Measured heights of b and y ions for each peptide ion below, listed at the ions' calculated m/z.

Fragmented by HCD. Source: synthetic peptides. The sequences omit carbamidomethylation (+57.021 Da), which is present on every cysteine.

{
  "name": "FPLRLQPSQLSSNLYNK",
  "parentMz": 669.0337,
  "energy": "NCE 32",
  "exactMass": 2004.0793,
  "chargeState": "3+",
  "Mz": [147.113, 245.128, 261.156, 378.232, 424.219, 426.758, 470.274, 514.314, 534.303, 537.303, 590.846, 625.822, 627.398, 651.346, 738.378, 755.456, 824.444, 825.410, 872.973, 880.986, 929.513, 938.494, 1066.553, 1067.600, 1153.585, 1180.684, 1250.638],
  "abundance": [7, 9, 31, 27, 25, 6, 16, 9, 17, 12, 8, 10, 8, 14, 34, 98, 2, 100, 7, 18, 24, 52, 16, 36, 7, 2, 9],
  "ann": ["y1+", "b2+", "y2+", "b6++", "y3+", "b7++", "b8++", "b4+", "b9++", "y4+", "b10++", "y11++", "b5+", "y5+", "y6+", "b6+", "y14++", "y7+", "b15++", "y15++", "y16++", "y8+", "y9+", "b9+", "y10+", "b10+", "y11+"]
}

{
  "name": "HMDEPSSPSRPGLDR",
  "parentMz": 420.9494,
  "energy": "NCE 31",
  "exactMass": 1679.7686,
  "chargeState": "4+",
  "Mz": [175.119, 269.107, 279.156, 290.146, 299.835, 357.206, 384.134, 400.722, 449.249, 460.251, 492.765, 513.176, 536.281, 557.304, 584.807, 697.261],
  "abundance": [31, 17, 2, 2, 15, 2, 23, 22, 100, 2, 38, 57, 27, 21, 5, 2],
  "ann": ["y1+", "b2+", "y5++", "y2+", "y8+++", "y6++", "b3+", "y7++", "y8++", "y4+", "y9++", "b4+", "y10++", "y5+", "y11++", "b6+"]
}

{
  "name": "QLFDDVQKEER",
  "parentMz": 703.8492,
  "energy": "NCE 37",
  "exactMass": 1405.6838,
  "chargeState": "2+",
  "Mz": [175.119, 242.150, 304.162, 389.218, 394.717, 433.204, 452.230, 504.245, 509.744, 561.299, 583.278, 689.358, 788.426, 903.453, 1018.480, 1165.548, 1278.632],
  "abundance": [52, 23, 59, 10, 3, 25, 10, 3, 6, 43, 15, 49, 75, 59, 69, 100, 4],
  "ann": ["y1+", "b2+", "y2+", "b3+", "y6++", "y3+", "y7++", "b4+", "y8++", "y4+", "y9++", "y5+", "y6+", "y7+", "y8+", "y9+", "y10+"]
}

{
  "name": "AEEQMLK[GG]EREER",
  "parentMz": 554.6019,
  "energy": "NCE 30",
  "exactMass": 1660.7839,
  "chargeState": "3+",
  "Mz": [175.119, 201.087, 304.162, 330.130, 359.678, 433.204, 458.188, 480.746, 537.289, 602.809, 666.838, 731.359, 795.881],
  "abundance": [4, 25, 6, 4, 4, 1, 1, 10, 23, 41, 41, 100, 12],
  "ann": ["y1+", "b2+", "y2+", "b3+", "y5++", "y3+", "b4+", "y6++", "y7++", "y8++", "y9++", "y10++", "y11++"]
}

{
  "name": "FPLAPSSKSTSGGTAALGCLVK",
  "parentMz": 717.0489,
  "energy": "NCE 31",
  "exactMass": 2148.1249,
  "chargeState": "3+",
  "Mz": [147.113, 245.128, 246.181, 358.213, 359.265, 429.250, 458.250, 519.296, 526.302, 576.317, 609.312, 613.334, 659.836, 689.401, 695.354, 725.390, 730.873, 760.439, 768.906, 787.415, 812.422, 815.925, 828.461, 831.476, 860.949, 896.467, 915.493, 932.523, 953.009, 989.545, 1001.536, 1002.017, 1046.566, 1133.598, 1217.616, 1234.646, 1321.678, 1449.773],
  "abundance": [16, 52, 12, 35, 6, 54, 1, 6, 2, 35, 1, 3, 2, 24, 3, 6, 4, 26, 7, 1, 6, 2, 2, 20, 100, 43, 2, 5, 19, 7, 5, 5, 13, 10, 2, 7, 12, 1],
  "ann": ["y1+", "b2+", "y2+", "b3+", "y3+", "b4+", "b9++", "y4+", "b5+", "y5+", "b13++", "b6+", "b14++", "y6+", "b15++", "y15++", "b16++", "y7+", "y16++", "b17++", "y17++", "b18++", "b8+", "y8+", "y18++", "y19++", "b9+", "y9+", "y20++", "y10+", "y21++", "b21++", "y11+", "y12+", "b13+", "y13+", "y14+", "y15+"]
}

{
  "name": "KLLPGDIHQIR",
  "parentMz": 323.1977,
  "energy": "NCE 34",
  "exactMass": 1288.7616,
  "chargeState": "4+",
  "Mz": [175.119, 242.186, 277.164, 288.203, 312.507, 333.706, 355.270, 391.219, 416.262, 419.730, 468.257, 553.320, 666.405, 781.432, 838.453],
  "abundance": [73, 33, 100, 46, 8, 33, 44, 10, 83, 37, 15, 85, 21, 6, 23],
  "ann": ["y1+", "b2+", "y4++", "y2+", "y8+++", "y5++", "b3+", "y6++", "y3+", "y7++", "y8++", "y4+", "y5+", "y6+", "y7+"]
}

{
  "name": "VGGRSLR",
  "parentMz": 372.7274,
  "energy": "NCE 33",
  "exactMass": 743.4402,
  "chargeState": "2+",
  "Mz": [157.097, 175.119, 288.203, 294.682, 323.193, 370.220, 375.235, 457.252, 570.336, 588.358, 645.379],
  "abundance": [25, 100, 8, 11, 31, 11, 31, 17, 19, 25, 8],
  "ann": ["b2+", "y1+", "y2+", "y5++", "y6++", "b4+", "y3+", "b5+", "b6+", "y5+", "y6+"]
}

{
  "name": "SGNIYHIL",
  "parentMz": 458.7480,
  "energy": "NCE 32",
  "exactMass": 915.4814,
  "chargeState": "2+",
  "Mz": [132.102, 145.061, 245.186, 259.104, 372.188, 382.245, 545.308, 658.392, 672.310, 772.435, 829.457],
  "abundance": [56, 100, 21, 83, 10, 100, 77, 26, 14, 15, 14],
  "ann": ["y1+", "b2+", "y2+", "b3+", "b4+", "y3+", "y4+", "y5+", "b6+", "y6+", "y7+"]
}